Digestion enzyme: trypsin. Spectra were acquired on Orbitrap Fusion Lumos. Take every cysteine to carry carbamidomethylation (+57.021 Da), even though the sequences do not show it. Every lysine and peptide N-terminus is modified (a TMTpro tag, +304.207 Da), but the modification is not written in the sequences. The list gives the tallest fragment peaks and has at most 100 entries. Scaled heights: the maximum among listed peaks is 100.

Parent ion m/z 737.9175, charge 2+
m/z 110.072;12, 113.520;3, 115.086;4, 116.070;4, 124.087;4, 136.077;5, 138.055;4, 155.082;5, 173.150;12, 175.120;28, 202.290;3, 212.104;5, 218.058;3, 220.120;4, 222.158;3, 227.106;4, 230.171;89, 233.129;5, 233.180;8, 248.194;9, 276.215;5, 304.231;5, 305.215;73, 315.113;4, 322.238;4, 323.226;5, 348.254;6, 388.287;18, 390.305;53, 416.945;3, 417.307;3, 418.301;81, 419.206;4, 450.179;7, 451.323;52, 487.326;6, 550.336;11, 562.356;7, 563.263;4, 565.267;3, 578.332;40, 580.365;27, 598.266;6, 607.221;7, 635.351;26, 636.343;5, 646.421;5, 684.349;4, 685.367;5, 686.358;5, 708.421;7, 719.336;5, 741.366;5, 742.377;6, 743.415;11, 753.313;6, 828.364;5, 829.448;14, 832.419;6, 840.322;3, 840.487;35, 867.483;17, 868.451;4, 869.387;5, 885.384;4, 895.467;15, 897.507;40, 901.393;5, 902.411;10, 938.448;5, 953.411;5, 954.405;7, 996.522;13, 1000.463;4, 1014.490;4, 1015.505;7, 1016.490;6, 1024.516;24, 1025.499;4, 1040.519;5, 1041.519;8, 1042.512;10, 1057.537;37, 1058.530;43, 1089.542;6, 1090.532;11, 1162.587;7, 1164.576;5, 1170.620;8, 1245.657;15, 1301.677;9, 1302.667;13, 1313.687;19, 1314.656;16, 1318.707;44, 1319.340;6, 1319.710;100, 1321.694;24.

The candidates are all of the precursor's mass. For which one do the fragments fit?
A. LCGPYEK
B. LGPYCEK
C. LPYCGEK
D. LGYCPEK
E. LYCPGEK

Best fit: A
Matched b and y ions by option: 10 for A, 6 for B, 6 for C, 6 for D and 6 for E.

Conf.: almost certain
Assignments: y1 451.323, y2 580.365, y4 840.487, y5 897.507, y6 1057.537, b1 418.301, b2 578.332, b3 635.351, b5 895.467, b6 1024.516, y2-H2O 562.356, y6-NH3 1040.519, a1 390.305, a2 550.336, a6 996.522, int. CGP 315.113, imm(Y) 136.077, intact tag 305.215